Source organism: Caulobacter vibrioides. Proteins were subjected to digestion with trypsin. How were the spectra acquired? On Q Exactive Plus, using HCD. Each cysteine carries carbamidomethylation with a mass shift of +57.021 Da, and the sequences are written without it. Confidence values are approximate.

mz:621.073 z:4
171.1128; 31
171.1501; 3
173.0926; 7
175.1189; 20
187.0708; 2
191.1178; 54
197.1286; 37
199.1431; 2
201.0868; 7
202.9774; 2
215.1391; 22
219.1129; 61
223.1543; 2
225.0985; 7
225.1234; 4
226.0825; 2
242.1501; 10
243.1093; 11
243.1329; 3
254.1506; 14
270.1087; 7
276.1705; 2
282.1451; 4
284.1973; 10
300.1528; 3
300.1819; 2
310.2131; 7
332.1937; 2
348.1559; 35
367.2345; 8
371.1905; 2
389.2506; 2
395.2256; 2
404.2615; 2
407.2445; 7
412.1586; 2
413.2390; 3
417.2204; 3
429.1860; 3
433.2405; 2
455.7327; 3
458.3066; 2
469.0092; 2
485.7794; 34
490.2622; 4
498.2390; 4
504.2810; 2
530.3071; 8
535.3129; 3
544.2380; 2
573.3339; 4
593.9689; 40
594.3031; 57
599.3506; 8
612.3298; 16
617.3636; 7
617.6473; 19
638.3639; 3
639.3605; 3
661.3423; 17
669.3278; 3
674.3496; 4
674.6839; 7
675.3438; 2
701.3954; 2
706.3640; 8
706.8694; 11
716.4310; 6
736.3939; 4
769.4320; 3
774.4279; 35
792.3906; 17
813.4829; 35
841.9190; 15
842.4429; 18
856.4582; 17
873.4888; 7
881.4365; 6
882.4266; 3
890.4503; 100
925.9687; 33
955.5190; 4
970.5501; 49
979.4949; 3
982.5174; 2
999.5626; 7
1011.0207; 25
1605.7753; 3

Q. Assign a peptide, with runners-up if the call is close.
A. FAEIGLAPVGDRFEHGFSFTKR
Confidence: 99%

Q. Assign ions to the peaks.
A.
171.1128	int. IG
175.1189	y1
191.1178	a2
197.1286	int. PV
201.0868	int. AE
215.1391	int. EI-CO
219.1129	b2
225.1234	int. EI-H2O
242.1501	int. GLA
243.1329	int. EI
254.1506	int. PVG
276.1705	y4^2+
282.1451	int. EIG-H2O
284.1973	int. IGL
300.1528	int. EIG
348.1559	b3
371.1905	int. AEIG
404.2615	y3
413.2390	int. EIGL
429.1860	int. HGFS
490.2622	y8^2+
593.9689	y15^3+
594.3031	y15^3+ M+1
617.6473	y16^3+
638.3639	y5
674.3496	y18^3+
674.6839	y18^3+ M+1
706.3640	y11^2+
706.8694	y11^2+ M+1
792.3906	y13^2+
841.9190	y14^2+
842.4429	y7
881.4365	y15-H2O^2+
890.4503	y15^2+
925.9687	y16^2+
955.5190	b10
982.5174	y17^2+
1011.0207	y18^2+
Looks chimeric with: ATVPVLMLNAGR, 2+, precursor 621.36. Ions: b2 173.0926, y4 417.2204, y5 530.3071, y6 661.3423, y7 774.4279, y9 970.5501